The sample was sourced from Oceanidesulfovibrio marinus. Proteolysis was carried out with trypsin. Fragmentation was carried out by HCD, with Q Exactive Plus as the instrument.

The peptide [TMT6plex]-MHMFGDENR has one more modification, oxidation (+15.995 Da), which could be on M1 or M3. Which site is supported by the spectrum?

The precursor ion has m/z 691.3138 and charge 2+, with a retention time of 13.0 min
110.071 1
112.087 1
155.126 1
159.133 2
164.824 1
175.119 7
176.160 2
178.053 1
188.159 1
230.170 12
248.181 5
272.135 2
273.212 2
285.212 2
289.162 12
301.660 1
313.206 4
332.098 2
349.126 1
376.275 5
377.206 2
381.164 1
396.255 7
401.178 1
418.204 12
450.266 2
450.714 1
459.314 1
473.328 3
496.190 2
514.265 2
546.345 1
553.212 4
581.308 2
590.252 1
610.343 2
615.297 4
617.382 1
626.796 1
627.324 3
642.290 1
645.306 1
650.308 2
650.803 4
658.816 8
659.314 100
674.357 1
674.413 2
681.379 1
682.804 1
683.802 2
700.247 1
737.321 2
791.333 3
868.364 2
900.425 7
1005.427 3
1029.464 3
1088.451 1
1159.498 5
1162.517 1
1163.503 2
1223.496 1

So it is M1: [TMT6plex]-M[Oxidation]HMFGDENR. With the modification on M1 there is a fit to b1 at 377.206, y7 at 868.364 and y8 at 1005.427; with it on M3 there is not.

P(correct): 99%
Peak labels:
ion	m/z
y1	175.119
y2	289.162
y3	418.204
y5	590.252
y6	737.321
y7	868.364
y8	1005.427
b1	377.206
b2	514.265
b3	645.306
y2-NH3	272.135
y3-NH3	401.178
b2-CH4SO	450.266
b3-CH4SO	581.308
b6-CH4SO	900.425
b7-CH4SO	1029.464
precursor-CH4SO++	659.314
precursor-NH3++	682.804
imm H	110.071
imm R-NH3	112.087
cleaved tag	230.170